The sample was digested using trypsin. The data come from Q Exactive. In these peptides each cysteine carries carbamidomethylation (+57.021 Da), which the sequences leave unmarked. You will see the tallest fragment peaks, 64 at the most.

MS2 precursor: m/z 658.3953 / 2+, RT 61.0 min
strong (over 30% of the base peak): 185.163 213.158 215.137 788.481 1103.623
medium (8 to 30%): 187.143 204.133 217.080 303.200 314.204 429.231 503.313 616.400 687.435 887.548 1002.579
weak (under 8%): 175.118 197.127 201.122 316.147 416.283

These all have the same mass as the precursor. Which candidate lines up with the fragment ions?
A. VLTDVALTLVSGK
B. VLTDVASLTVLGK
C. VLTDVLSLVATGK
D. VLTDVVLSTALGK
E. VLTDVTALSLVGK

E = VLTDVTALSLVGK. The matched b and y ions number 9 for A, 9 for B, 8 for C, 8 for D and 13 for E.

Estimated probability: 99%
Assigned peaks:
- a2, 185.163
- y11, 1103.623
- y8, 788.481
- b2, 213.158
- int. LT, 215.137
- y10, 1002.579
- y7, 687.435
- y2, 204.133
- int. LT-CO, 187.143
- y5, 503.313
- y9, 887.548
- b3, 314.204
- y3, 303.200
- y6, 616.400
- b4, 429.231
- int. TD, 217.080
- int. TDV, 316.147
- y4, 416.283
- int. LT-H2O, 197.127
- int. VT, 201.122